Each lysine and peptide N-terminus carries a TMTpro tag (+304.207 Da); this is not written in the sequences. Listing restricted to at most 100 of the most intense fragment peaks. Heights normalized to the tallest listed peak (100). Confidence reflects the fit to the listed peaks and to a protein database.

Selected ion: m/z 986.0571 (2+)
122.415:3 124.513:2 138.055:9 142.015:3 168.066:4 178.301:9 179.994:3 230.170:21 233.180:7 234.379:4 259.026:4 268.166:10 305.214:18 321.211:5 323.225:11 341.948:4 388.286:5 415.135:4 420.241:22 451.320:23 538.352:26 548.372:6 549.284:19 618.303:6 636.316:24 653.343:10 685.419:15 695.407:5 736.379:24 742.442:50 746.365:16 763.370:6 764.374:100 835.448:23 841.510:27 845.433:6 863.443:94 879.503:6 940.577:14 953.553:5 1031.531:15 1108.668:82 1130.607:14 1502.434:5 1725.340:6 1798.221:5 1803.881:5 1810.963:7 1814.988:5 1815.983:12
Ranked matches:
1) DESQVPAVVGFSK | secure, 99%
Molecular formula: C76[13C]14H145N17[15N]4O27
Calculated mass: 1970.0970 Da
Mass error: +1.3 ppm
Intensity explained: 77%
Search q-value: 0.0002
From protein: Nidogen-1 (Nid1, P10493)
Protein positions: 211-223
Species: Mus musculus
Neutral mass: 1970.100 Da
Order not shown by the fragments: P6-A7
What each peak is:
* 451.32 = y1
* 538.35 = y2
* 685.42 = y3
* 742.44 = y4
* 841.51 = y5
* 940.58 = y6
* 1108.67 = y8
* 420.24 = b1
* 549.28 = b2
* 636.32 = b3
* 764.37 = b4
* 863.44 = b5
* 1031.53 = b7
* 1130.61 = b8
* 618.30 = b3-18
* 746.37 = b4-18
* 845.43 = b5-18
* 736.38 = a4
* 835.45 = a5
* 268.17 = internal-VPA
* 305.21 = whole tag

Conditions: Source organism: Mus musculus. Digestion enzyme: trypsin. The instrument was Orbitrap Fusion Lumos.